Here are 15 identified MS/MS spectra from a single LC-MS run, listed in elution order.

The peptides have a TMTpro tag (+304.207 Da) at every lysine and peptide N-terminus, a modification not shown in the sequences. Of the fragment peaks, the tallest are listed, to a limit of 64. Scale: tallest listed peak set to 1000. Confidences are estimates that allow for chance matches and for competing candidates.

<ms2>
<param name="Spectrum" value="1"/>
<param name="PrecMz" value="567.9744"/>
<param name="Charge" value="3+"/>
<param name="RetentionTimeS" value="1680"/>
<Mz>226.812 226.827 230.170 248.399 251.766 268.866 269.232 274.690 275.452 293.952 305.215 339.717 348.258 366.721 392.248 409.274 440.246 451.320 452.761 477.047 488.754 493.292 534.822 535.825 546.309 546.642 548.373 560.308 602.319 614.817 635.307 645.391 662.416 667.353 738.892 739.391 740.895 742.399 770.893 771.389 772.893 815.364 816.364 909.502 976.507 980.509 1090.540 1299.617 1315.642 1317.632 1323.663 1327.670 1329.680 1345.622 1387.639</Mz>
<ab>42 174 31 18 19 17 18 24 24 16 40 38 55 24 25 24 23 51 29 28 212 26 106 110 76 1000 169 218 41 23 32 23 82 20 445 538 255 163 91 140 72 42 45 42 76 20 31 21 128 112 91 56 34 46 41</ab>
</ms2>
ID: STM(ox)REDNPK (0.90)
PTMs: oxidation on M3
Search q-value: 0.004
Fragment assignments: 451.320 [y1]; 548.373 [y2]; 274.690 [y2++]; 662.416 [y3]; 392.248 [b1]; 493.292 [b2]; 645.391 [y3-NH3]; 976.507 [b6-CH4SO]; 1090.540 [b7-CH4SO]; 546.642 [p-CH4SO+++]; 305.215 [intact tag]

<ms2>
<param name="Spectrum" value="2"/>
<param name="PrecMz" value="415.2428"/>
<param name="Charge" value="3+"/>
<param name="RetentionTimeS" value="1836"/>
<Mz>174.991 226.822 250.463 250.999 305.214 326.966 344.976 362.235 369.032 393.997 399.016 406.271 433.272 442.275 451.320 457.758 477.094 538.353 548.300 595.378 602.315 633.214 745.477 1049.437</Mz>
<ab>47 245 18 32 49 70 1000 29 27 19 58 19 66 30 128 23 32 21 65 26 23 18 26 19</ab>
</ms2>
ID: GADTGSK (0.99)
PTMs: only the fixed ones
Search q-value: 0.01
Fragment assignments: 451.320 [y1]; 538.353 [y2]; 595.378 [y3]; 362.235 [b1]; 433.272 [b2]; 548.300 [b3]; 305.214 [intact tag]

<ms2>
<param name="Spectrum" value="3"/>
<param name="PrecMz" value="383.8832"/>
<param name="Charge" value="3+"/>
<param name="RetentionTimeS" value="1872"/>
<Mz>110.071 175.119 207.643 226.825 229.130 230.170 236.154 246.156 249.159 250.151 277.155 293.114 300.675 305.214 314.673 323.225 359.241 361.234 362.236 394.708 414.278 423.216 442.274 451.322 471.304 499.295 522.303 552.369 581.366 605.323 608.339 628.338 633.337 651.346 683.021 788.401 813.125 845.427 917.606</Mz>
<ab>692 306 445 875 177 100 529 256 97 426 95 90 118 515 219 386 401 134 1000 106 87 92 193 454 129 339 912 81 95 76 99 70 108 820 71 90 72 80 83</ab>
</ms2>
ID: GHEYLAR (0.99)
PTMs: only the fixed ones
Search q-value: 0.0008
Fragment assignments: 175.119 [y1]; 246.156 [y2]; 359.241 [y3]; 522.303 [y4]; 651.346 [y5]; 788.401 [y6]; 394.708 [y6++]; 362.236 [b1]; 499.295 [b2]; 250.151 [b2++]; 628.338 [b3]; 314.673 [b3++]; 229.130 [y2-NH3]; 633.337 [y5-H2O]; 471.304 [a2]; 249.159 [internal YL-CO]; 277.155 [internal YL]; 293.114 [internal EY]; 110.071 [Imm-H]; 305.214 [intact tag]

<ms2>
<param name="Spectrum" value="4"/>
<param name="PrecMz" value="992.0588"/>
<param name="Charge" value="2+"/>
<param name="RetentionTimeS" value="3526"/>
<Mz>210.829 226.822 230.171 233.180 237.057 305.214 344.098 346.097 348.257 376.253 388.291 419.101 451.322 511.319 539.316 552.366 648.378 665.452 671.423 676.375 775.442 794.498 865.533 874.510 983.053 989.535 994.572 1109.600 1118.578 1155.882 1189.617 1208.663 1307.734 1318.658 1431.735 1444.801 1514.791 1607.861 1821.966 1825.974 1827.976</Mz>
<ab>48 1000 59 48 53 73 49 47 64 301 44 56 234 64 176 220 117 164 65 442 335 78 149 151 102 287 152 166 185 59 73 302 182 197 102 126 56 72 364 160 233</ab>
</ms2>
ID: AYHVVDEAELTK (0.99)
PTMs: only the fixed ones
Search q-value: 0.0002
Fragment assignments: 451.322 [y1]; 552.366 [y2]; 665.452 [y3]; 794.498 [y4]; 865.533 [y5]; 994.572 [y6]; 1109.600 [y7]; 1208.663 [y8]; 1307.734 [y9]; 1444.801 [y10]; 1607.861 [y11]; 376.253 [b1]; 539.316 [b2]; 676.375 [b3]; 775.442 [b4]; 874.510 [b5]; 989.535 [b6]; 1118.578 [b7]; 1189.617 [b8]; 1318.658 [b9]; 1431.735 [b10]; 1514.791 [b11-H2O]; 348.257 [a1]; 511.319 [a2]; 648.378 [a3]; 983.053 [p-H2O++]; 305.214 [intact tag]

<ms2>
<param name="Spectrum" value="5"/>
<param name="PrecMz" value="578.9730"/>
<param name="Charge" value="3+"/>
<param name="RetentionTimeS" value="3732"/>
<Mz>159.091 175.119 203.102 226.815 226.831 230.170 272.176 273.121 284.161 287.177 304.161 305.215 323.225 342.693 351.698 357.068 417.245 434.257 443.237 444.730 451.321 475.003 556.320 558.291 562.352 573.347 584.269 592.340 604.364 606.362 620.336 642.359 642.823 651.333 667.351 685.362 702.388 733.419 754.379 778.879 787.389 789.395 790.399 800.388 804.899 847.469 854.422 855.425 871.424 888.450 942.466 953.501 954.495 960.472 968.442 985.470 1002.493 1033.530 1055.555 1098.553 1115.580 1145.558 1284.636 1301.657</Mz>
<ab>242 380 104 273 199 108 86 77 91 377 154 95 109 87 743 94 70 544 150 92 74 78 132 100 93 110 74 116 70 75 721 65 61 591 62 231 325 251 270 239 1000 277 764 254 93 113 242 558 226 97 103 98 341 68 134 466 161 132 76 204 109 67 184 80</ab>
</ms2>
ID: EWLNADELRER (0.99)
PTMs: only the fixed ones
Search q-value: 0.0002
Fragment assignments: 175.119 [y1]; 304.161 [y2]; 573.347 [y4]; 287.177 [y4++]; 702.388 [y5]; 351.698 [y5++]; 888.450 [y7]; 444.730 [y7++]; 1002.493 [y8]; 1115.580 [y9]; 558.291 [y9++]; 1301.657 [y10]; 651.333 [y10++]; 434.257 [b1]; 620.336 [b2]; 733.419 [b3]; 847.469 [b4]; 1033.530 [b6]; 443.237 [y3-NH3]; 556.320 [y4-NH3]; 685.362 [y5-NH3]; 342.693 [y5-H2O++]; 800.388 [y6-NH3]; 871.424 [y7-NH3]; 985.470 [y8-NH3]; 1098.553 [y9-NH3]; 1284.636 [y10-NH3]; 642.823 [y10-NH3++]; 592.340 [a2]; 159.091 [Imm-W]; 305.215 [intact tag]

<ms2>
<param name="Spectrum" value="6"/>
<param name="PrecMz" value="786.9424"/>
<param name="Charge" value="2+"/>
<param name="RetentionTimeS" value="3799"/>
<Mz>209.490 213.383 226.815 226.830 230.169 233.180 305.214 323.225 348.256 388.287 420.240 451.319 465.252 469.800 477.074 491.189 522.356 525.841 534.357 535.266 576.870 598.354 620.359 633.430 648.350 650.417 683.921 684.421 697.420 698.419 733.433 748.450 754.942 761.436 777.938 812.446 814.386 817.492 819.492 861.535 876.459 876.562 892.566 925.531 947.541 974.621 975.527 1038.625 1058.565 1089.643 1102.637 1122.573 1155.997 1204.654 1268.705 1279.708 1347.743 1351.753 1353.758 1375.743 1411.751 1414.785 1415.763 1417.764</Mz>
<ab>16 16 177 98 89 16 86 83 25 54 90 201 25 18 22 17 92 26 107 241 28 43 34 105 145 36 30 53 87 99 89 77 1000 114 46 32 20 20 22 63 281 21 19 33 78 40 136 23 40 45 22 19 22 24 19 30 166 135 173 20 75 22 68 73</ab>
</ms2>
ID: DDIIDVM(ox)K (0.99)
PTMs: oxidation on M7
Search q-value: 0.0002
Fragment assignments: 451.319 [y1]; 598.354 [y2]; 697.420 [y3]; 812.446 [y4]; 925.531 [y5]; 1038.625 [y6]; 420.240 [b1]; 535.266 [b2]; 648.350 [b3]; 761.436 [b4]; 876.459 [b5]; 975.527 [b6]; 1122.573 [b7]; 534.357 [y2-CH4SO]; 748.450 [y4-CH4SO]; 861.535 [y5-CH4SO]; 974.621 [y6-CH4SO]; 1089.643 [y7-CH4SO]; 1058.565 [b7-CH4SO]; 620.359 [a3]; 754.942 [p-CH4SO++]; 777.938 [p-H2O++]; 305.214 [intact tag]

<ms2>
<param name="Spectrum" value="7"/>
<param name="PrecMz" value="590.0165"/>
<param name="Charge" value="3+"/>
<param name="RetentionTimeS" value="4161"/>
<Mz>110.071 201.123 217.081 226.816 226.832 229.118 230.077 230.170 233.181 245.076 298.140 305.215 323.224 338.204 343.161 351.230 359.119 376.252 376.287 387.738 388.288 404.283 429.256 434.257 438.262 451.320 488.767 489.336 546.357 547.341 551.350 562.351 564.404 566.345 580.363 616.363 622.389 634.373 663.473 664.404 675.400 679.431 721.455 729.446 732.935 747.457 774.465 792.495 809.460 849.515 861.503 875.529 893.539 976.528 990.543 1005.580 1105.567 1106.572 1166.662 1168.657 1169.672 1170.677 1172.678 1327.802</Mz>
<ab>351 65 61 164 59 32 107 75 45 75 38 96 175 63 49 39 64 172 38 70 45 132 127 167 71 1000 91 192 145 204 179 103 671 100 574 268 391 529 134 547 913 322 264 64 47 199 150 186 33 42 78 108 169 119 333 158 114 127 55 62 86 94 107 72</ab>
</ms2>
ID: AIGEVTDVVEK (0.99)
PTMs: only the fixed ones
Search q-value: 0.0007
Fragment assignments: 451.320 [y1]; 580.363 [y2]; 679.431 [y3]; 376.252 [b1]; 489.336 [b2]; 546.357 [b3]; 675.400 [b4]; 774.465 [b5]; 990.543 [b7]; 562.351 [y2-H2O]; 438.262 [y5-H2O++]; 1170.677 [b9-H2O]; 305.215 [intact tag]

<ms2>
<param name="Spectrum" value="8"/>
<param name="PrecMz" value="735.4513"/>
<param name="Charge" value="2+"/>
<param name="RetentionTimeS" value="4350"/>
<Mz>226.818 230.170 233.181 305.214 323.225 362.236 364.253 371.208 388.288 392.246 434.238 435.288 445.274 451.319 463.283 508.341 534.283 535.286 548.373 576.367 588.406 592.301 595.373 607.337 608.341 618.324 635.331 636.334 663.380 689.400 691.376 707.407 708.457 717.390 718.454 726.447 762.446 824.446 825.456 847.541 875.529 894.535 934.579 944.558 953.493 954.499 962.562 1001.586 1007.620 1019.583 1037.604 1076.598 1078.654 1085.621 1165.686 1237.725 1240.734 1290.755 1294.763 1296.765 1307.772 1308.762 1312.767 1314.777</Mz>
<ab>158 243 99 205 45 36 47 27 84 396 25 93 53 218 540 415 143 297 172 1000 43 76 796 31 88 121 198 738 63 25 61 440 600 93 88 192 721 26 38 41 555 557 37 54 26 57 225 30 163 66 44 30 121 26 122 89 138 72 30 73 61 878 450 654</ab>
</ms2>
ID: SALWLSGK (0.99)
PTMs: only the fixed ones
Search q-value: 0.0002
Fragment assignments: 451.319 [y1]; 508.341 [y2]; 595.373 [y3]; 708.457 [y4]; 894.535 [y5]; 1007.620 [y6]; 1078.654 [y7]; 392.246 [b1]; 463.283 [b2]; 576.367 [b3]; 762.446 [b4]; 875.529 [b5]; 962.562 [b6]; 1019.583 [b7]; 445.274 [b2-H2O]; 944.558 [b6-H2O]; 364.253 [a1]; 435.288 [a2]; 548.373 [a3]; 847.541 [a5]; 726.447 [p-H2O++]; 371.208 [internal ALW]; 305.214 [intact tag]

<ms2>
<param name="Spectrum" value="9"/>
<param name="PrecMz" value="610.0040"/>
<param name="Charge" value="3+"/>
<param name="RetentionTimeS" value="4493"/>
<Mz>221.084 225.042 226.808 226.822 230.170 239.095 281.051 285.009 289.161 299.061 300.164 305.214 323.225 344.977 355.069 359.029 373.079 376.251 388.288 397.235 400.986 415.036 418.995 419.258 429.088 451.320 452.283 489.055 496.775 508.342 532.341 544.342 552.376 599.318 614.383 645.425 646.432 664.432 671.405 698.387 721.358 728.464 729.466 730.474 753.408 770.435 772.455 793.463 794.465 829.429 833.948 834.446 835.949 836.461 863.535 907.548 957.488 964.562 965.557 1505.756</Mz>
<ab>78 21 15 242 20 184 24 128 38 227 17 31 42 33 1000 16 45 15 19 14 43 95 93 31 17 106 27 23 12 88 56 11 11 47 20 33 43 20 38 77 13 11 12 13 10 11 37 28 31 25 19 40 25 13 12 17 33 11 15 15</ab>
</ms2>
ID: FM(ox)VMQVTGYK (0.90)
PTMs: oxidation on M2
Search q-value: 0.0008
Fragment assignments: 451.320 [y1]; 614.383 [y2]; 671.405 [y3]; 772.455 [y4]; 452.283 [b1]; 599.318 [b2]; 698.387 [b3]; 829.429 [b4]; 957.488 [b5]; 305.214 [intact tag]

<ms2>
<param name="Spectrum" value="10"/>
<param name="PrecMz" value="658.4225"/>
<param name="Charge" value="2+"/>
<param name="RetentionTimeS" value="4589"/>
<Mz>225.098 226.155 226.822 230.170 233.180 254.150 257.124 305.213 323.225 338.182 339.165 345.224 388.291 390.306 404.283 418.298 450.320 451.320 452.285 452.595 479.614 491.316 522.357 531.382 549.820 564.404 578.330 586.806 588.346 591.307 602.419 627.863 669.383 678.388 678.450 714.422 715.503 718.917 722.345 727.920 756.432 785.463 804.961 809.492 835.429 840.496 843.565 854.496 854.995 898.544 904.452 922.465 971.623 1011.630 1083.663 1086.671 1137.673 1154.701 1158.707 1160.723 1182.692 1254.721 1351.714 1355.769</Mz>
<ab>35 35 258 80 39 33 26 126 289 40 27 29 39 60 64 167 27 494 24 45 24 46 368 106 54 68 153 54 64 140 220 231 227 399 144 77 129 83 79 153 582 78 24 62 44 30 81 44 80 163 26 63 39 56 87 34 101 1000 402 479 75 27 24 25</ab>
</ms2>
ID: LLAIQQLGR (0.90)
PTMs: only the fixed ones
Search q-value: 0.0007
Fragment assignments: 345.224 [y3]; 714.422 [y6]; 785.463 [y7]; 898.544 [y8]; 418.298 [b1]; 531.382 [b2]; 602.419 [b3]; 715.503 [b4]; 843.565 [b5]; 971.623 [b6]; 390.306 [a1]; 305.213 [intact tag]

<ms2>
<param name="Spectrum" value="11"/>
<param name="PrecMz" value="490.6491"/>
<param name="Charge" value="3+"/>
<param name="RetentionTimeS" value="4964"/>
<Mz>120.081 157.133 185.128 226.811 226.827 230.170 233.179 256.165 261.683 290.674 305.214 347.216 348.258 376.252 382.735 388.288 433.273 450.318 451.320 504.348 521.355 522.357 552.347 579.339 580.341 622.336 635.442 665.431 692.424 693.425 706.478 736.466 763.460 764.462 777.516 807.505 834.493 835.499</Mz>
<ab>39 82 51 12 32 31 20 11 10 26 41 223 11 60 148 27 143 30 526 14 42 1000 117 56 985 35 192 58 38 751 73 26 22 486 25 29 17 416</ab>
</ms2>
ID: AGFLAAIAK (0.99)
PTMs: only the fixed ones
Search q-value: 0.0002
Fragment assignments: 451.320 [y1]; 522.357 [y2]; 261.683 [y2++]; 635.442 [y3]; 706.478 [y4]; 777.516 [y5]; 376.252 [b1]; 433.273 [b2]; 580.341 [b3]; 693.425 [b4]; 764.462 [b5]; 835.499 [b6]; 504.348 [y2-H2O]; 348.258 [a1]; 552.347 [a3]; 665.431 [a4]; 736.466 [a5]; 807.505 [a6]; 157.133 [internal LA-CO]; 185.128 [internal LA]; 256.165 [internal LAA]; 120.081 [Imm-F]; 305.214 [intact tag]

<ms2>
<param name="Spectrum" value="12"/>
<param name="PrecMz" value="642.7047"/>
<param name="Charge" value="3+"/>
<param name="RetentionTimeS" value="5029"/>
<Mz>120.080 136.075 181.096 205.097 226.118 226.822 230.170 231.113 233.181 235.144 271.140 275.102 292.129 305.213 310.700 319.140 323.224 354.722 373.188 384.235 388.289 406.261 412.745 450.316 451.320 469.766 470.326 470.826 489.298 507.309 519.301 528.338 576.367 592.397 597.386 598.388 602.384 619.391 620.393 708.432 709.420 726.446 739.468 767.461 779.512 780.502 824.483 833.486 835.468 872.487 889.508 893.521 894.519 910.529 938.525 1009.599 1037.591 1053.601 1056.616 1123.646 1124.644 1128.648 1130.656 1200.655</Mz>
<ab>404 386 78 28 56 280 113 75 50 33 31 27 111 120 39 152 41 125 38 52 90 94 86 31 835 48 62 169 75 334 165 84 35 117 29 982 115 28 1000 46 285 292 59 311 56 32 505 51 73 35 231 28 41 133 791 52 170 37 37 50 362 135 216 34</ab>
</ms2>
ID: TTLFGNVYQFK (0.99)
PTMs: only the fixed ones
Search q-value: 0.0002
Fragment assignments: 451.320 [y1]; 598.388 [y2]; 726.446 [y3]; 889.508 [y4]; 406.261 [b1]; 507.309 [b2]; 620.393 [b3]; 767.461 [b4]; 824.483 [b5]; 938.525 [b6]; 1037.591 [b7]; 1200.655 [b8]; 708.432 [y3-H2O]; 709.420 [y3-NH3]; 872.487 [y4-NH3]; 489.298 [b2-H2O]; 602.384 [b3-H2O]; 592.397 [a3]; 739.468 [a4]; 910.529 [a6]; 1009.599 [a7]; 205.097 [internal FG]; 271.140 [internal GNV]; 292.129 [internal YQ]; 319.140 [internal FGN]; 120.080 [Imm-F]; 136.075 [Imm-Y]; 305.213 [intact tag]

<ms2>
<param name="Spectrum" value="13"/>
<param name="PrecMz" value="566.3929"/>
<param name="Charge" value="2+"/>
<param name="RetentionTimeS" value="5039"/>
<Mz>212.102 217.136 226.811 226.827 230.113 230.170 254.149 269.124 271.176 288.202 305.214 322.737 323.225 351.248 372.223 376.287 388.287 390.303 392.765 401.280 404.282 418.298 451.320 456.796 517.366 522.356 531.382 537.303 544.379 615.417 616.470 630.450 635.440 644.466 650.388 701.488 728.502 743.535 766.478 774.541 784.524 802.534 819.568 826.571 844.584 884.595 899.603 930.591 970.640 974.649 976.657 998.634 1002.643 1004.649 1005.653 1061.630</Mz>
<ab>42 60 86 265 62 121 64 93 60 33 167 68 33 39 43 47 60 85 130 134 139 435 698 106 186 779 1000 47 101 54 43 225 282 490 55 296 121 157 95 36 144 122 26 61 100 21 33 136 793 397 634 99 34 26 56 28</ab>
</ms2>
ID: VILLTLR (0.90)
PTMs: only the fixed ones
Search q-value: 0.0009
Fragment assignments: 288.202 [y2]; 615.417 [y5]; 728.502 [y6]; 404.282 [b1]; 517.366 [b2]; 630.450 [b3]; 743.535 [b4]; 844.584 [b5]; 271.176 [y2-NH3]; 372.223 [y3-NH3]; 826.571 [b5-H2O]; 376.287 [a1]; 305.214 [intact tag]

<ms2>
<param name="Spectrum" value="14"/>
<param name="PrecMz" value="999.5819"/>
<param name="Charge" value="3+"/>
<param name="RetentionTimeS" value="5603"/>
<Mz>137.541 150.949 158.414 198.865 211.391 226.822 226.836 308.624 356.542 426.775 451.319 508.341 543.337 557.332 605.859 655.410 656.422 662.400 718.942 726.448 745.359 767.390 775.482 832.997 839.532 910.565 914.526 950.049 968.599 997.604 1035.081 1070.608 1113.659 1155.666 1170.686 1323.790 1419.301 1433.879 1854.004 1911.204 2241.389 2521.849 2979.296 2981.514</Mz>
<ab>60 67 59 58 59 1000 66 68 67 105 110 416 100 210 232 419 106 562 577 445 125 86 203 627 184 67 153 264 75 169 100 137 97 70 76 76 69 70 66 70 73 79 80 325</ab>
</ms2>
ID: KDNFPLLLDYATSAIAFGK (0.99)
PTMs: only the fixed ones
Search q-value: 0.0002
Fragment assignments: 451.319 [y1]; 508.341 [y2]; 655.410 [y3]; 726.448 [y4]; 839.532 [y5]; 910.565 [y6]; 997.604 [y7]; 426.775 [b2++]; 1113.659 [b4]; 557.332 [b4++]; 605.859 [b5++]; 1323.790 [b6]; 662.400 [b6++]; 718.942 [b7++]; 775.482 [b8++]; 832.997 [b9++]; 914.526 [b10++]; 950.049 [b11++]; 1035.081 [b13-H2O++]; 1070.608 [b14-H2O++]

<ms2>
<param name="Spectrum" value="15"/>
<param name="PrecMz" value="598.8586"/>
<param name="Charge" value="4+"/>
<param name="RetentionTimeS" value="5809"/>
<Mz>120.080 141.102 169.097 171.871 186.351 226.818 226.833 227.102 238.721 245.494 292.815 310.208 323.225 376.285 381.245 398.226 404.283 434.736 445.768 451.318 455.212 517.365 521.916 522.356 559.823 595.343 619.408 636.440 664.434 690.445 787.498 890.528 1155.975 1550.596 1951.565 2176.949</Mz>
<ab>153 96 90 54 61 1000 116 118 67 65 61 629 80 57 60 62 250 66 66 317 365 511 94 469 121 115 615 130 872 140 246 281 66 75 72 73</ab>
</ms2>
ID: VLFPEIDALFGVPAPAK (0.99)
PTMs: only the fixed ones
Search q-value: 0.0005
Fragment assignments: 451.318 [y1]; 522.356 [y2]; 619.408 [y3]; 310.208 [y3++]; 690.445 [y4]; 787.498 [y5]; 404.283 [b1]; 517.365 [b2]; 664.434 [b3]; 890.528 [b5]; 376.285 [a1]; 636.440 [a3]; 141.102 [internal PA-CO]; 169.097 [internal PA]; 227.102 [internal PE]; 455.212 [internal PEID]; 120.080 [Imm-F]

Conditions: Protease: trypsin. The data come from Orbitrap Fusion Lumos.